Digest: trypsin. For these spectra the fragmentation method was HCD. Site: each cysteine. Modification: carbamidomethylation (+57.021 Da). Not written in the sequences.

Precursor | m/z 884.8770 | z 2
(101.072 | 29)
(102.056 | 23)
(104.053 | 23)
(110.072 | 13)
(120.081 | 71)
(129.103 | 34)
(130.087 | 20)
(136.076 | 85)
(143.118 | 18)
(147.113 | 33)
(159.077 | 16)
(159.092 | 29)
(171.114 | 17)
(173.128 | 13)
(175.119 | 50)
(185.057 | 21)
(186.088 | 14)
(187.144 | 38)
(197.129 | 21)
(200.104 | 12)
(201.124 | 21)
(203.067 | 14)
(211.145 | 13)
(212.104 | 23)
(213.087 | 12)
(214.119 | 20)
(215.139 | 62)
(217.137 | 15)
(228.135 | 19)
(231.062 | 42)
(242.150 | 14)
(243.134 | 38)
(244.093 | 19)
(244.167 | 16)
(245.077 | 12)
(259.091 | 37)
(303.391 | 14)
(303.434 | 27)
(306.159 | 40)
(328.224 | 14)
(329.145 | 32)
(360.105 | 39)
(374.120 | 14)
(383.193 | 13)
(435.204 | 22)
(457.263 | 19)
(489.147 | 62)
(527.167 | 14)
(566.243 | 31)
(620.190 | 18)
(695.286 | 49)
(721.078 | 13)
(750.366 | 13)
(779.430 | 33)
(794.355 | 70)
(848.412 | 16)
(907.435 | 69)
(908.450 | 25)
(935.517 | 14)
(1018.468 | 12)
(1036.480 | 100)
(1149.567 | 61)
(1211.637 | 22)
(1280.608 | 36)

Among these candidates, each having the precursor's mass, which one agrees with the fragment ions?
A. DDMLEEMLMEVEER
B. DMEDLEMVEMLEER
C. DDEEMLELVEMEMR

Answer: C
Looking at matched b and y ions, we get 3 for A, 2 for B and 14 for C.

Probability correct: 99%
Peaks accounted for:
| m/z | ion |
|---|---|
| 175.119 | y1 |
| 306.159 | y2 |
| 435.204 | y3 |
| 566.243 | y4 |
| 695.286 | y5 |
| 794.355 | y6 |
| 907.435 | y7 |
| 1036.480 | y8 |
| 1149.567 | y9 |
| 1280.608 | y10 |
| 231.062 | b2 |
| 360.105 | b3 |
| 489.147 | b4 |
| 620.190 | b5 |
| 1018.468 | y8-H2O |
| 203.067 | a2 |
| 374.120 | int(DEE) |
| 102.056 | immonium E |
| 104.053 | immonium M |